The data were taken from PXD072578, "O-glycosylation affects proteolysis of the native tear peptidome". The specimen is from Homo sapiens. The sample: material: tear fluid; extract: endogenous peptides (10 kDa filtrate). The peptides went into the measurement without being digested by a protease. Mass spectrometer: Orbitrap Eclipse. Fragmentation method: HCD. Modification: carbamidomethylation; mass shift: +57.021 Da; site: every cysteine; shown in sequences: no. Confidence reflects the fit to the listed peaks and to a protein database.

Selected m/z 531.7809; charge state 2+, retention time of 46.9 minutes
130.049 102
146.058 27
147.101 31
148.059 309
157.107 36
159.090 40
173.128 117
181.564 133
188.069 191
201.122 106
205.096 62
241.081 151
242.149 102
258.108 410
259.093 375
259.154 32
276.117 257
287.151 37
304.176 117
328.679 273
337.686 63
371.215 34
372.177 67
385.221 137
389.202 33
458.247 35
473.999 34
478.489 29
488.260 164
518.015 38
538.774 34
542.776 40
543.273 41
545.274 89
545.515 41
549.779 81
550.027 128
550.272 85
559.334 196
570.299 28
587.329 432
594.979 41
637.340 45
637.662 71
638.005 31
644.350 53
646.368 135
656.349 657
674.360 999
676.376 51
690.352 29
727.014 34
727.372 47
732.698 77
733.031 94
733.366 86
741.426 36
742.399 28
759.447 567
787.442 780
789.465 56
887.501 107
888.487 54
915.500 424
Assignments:
y1 +E 148.059
y2 +Q 276.117
y3 +L 389.202
b2 +RF 304.176
b4 +PS 488.260
b5 +V 587.329
b6 +S 674.360
b6(2+) 337.686
b7 +L 787.442
b8 +Q 915.500
y1-18 130.049
y2-18 258.108
y2-17 259.093
y3-17 372.177
b2-17 287.151
b5-17 570.299
b6-18 656.349
b6-18(2+) 328.679
b7-18(2+) 385.221
a5 559.334
a6 646.368
a7 759.447
a8 887.501
internal-SL-28 173.128
internal-SL 201.122
internal-LQ 242.149
Peptide: RFPSVSLQE [near certain, 99%]
Mods: none | Elemental formula: C47H75N13O15 | Monoisotopic mass: 1061.5506 Da | Bonds covered: 6 of 8 | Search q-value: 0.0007 | Measured neutral mass: 1061.547 Da